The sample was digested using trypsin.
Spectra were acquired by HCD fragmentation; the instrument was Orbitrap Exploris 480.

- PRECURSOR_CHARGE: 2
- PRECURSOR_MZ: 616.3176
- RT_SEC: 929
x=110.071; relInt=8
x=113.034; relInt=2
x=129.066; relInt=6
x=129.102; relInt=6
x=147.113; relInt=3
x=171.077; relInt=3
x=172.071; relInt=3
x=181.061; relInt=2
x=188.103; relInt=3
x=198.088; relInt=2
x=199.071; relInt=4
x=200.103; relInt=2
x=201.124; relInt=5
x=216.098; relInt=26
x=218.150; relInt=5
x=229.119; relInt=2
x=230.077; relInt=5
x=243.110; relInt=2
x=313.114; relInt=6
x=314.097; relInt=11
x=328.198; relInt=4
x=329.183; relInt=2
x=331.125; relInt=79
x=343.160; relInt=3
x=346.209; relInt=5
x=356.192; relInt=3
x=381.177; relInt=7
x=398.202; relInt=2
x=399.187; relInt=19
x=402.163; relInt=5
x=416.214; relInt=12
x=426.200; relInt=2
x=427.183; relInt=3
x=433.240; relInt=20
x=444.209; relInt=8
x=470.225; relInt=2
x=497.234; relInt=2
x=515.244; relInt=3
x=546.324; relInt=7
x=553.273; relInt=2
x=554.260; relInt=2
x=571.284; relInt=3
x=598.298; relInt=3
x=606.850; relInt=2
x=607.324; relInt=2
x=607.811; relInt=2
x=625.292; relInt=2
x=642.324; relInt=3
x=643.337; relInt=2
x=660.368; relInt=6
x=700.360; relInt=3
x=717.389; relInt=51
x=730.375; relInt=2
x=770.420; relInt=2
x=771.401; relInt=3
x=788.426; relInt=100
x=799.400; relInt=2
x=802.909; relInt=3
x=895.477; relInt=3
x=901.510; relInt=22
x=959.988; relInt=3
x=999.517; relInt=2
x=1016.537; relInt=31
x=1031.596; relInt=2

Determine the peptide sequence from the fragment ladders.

The 2+ precursor at m/z 616.3176 corresponds to a neutral mass of 1230.621 Da.

The y-ion series, read from the C-terminus, with a start of 19.018 (water plus a proton):
y1 147.113: +128.095 = K
y2 218.150: +71.037 = A
y3 346.209: +128.059 = Q
y4 433.240: +87.031 = S
y5 546.324: +113.084 = L/I
y6 660.368: +114.044 = N
y7 717.389: +57.021 = G
y8 788.426: +71.037 = A
y9 901.510: +113.084 = L/I
y10 1016.537: +115.027 = D
Interval from the last y ion to the full peptide (MH+): 215.09 = a gap that could be N + T, or Q + S

b series from the N-terminal end, starting value H+ (1.007):
b2 216.098: +215.091 = a gap that could be N + T, or Q + S
b3 331.125: +115.027 = D
b4 444.209: +113.084 = L/I
b5 515.244: +71.035 = A
b? 799.400: +284.156 = a gap that could be Q + R

That gives [215.091 Da]DLAGNLSQAK; these steps do not settle the rest. L is written for L/I.

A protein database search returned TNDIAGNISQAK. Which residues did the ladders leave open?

TN weighs 215.091, for the gap of 215.091.
Calculated mass 1230.620 Da; observed 1230.621 Da.

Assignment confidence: 99%
Labelled peaks:
| m/z | ion |
|---|---|
| 147.11 | y1 |
| 218.15 | y2 |
| 346.21 | y3 |
| 433.24 | y4 |
| 546.32 | y5 |
| 660.37 | y6 |
| 717.39 | y7 |
| 788.43 | y8 |
| 901.51 | y9 |
| 1016.54 | y10 |
| 216.10 | b2 |
| 331.13 | b3 |
| 444.21 | b4 |
| 515.24 | b5 |
| 799.40 | b8 |
| 129.10 | y1-H2O |
| 201.12 | y2-NH3 |
| 328.20 | y3-H2O |
| 329.18 | y3-NH3 |
| 416.21 | y4-NH3 |
| 643.34 | y6-NH3 |
| 700.36 | y7-NH3 |
| 770.42 | y8-H2O |
| 771.40 | y8-NH3 |
| 999.52 | y10-NH3 |
| 198.09 | b2-H2O |
| 199.07 | b2-NH3 |
| 313.11 | b3-H2O |
| 314.10 | b3-NH3 |
| 426.20 | b4-H2O |
| 427.18 | b4-NH3 |
| 497.23 | b5-H2O |
| 554.26 | b6-H2O |
| 188.10 | a2 |
| 129.07 | AG internal |
| 172.07 | GN internal |
| 200.10 | QA internal |
| 229.12 | DI internal |
| 230.08 | ND internal |
| 243.11 | AGN internal |
| 343.16 | NDI internal |
| 356.19 | IAGN internal |